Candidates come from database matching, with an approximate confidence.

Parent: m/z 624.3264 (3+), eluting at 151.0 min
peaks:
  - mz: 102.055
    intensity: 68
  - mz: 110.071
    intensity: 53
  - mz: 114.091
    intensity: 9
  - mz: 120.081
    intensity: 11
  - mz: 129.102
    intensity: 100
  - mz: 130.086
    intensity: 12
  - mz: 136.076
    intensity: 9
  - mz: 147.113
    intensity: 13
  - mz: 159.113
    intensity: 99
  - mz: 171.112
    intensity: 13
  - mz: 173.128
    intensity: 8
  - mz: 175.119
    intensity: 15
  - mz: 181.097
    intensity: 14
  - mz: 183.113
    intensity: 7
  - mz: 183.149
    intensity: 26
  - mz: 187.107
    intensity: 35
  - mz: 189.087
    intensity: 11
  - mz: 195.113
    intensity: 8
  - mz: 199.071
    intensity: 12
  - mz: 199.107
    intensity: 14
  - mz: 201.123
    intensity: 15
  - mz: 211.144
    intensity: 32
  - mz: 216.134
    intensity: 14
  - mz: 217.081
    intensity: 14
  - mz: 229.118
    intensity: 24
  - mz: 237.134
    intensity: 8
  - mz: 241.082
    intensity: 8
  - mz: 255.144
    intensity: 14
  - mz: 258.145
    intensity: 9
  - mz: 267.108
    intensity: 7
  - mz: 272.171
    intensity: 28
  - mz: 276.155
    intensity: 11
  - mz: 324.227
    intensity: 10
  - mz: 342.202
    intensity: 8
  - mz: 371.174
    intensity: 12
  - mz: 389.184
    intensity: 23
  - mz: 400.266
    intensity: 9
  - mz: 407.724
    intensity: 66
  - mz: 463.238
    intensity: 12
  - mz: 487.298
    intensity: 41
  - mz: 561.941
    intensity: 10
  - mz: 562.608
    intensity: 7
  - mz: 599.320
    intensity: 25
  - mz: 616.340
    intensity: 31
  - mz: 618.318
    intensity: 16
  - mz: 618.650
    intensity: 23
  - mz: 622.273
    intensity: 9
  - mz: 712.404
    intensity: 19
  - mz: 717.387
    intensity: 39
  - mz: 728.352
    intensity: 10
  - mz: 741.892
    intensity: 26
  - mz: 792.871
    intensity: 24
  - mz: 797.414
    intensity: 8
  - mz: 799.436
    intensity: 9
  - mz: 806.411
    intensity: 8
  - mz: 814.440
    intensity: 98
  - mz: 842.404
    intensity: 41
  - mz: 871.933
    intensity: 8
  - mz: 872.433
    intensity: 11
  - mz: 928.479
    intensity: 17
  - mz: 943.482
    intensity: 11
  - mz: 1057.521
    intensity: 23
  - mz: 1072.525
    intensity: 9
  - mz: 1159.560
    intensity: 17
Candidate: KMEPLLSEEPTESKPR (99%)
Calculated monoisotopic mass: 1869.9506 Da
Share of listed intensity explained: 63%
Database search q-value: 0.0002
Observed mass: 1869.957 Da
Order not shown by the fragments: P4-L5
Ion assignments: y1+ at 175.119; y2+ at 272.171; y3+ at 400.266; y4+ at 487.298; y5+ at 616.340; y6+ at 717.387; y7+ at 814.440; y7++ at 407.724; y8+ at 943.482; y9+ at 1072.525; y10+ at 1159.560; y13++ at 741.892; y14++ at 806.411; y15++ at 871.933; b3+ at 389.184; b5+ at 599.320; b6+ at 712.404; b7+ at 799.436; b8+ at 928.479; b9+ at 1057.521; y2-NH3+ at 255.144; y7-NH3+ at 797.414; y8-H2O++ at 463.238; b3-H2O+ at 371.174; precursor-H2O+++ at 618.318; precursor-NH3+++ at 618.650; int. PT-CO at 171.112; int. LS-CO at 173.128; int. PT-H2O at 181.097; int. LS-H2O at 183.113; int. PL-CO at 183.149; int. SE-CO at 189.087; int. SE-H2O at 199.071; int. PT at 199.107; int. LS at 201.123; int. PL at 211.144; int. SK at 216.134; int. SE at 217.081; int. PLL at 324.227; immonium E at 102.055; y15++ isotope at 872.433

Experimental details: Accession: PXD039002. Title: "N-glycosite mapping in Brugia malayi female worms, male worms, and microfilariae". The sample was sourced from Brugia malayi. Experimental condition: material: whole worms; time: adult male; treatment: PNGase F deglycosylation in 18O water; extract: total tryptic peptides (no enrichment). Digestion was done with trypsin. Spectra were acquired on Q Exactive.